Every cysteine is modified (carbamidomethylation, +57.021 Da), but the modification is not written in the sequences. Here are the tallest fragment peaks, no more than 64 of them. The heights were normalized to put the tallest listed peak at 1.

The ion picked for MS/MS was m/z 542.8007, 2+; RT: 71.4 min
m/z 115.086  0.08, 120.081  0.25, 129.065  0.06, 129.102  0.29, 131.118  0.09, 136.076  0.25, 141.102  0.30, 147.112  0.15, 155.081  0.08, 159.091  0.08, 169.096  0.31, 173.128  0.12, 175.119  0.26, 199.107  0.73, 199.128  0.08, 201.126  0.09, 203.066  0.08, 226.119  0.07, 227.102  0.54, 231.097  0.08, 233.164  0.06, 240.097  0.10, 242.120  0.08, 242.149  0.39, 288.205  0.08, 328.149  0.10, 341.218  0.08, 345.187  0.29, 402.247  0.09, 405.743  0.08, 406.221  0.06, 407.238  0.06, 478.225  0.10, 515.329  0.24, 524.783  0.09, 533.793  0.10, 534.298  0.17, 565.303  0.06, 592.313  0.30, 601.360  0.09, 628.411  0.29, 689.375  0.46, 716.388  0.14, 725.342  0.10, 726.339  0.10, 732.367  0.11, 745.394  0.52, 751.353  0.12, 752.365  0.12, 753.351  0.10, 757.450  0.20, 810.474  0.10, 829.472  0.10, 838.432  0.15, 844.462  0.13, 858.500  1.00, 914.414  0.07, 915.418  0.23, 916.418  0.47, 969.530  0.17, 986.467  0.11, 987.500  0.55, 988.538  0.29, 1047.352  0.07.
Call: PETELLNLR, 0.99
PTMs: none | Elemental formula: C47H81N13O16 | Calculated monoisotopic mass: 1083.5924 Da | Error: -5.1 ppm | Share of listed intensity explained: 32% | Bonds covered: 7 of 8 | Precursor neutral mass: 1083.587 Da | Termini: one end was not made by the enzyme
Assigned peaks: 175.119 (y1) | 288.205 (y2) | 402.247 (y3) | 515.329 (y4) | 628.411 (y5) | 757.450 (y6) | 858.500 (y7) | 227.102 (b2) | 328.149 (b3) | 969.530 (y8-H2O) | 199.107 (a2) | 533.793 (parent-H2O^2+) | 341.218 (internal LLN)

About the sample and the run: The sample was taken from Cricetulus griseus. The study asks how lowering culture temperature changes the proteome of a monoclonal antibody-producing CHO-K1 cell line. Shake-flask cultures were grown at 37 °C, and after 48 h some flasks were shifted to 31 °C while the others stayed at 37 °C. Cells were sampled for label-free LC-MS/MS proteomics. Sample details: strain: CHO-K1 (monoclonal antibody producing); material: cells; medium: SFM-II; treatment: temperature shift to 31 °C. Protease for the digest: trypsin. MS2 spectra: HCD, acquired on Orbitrap Eclipse.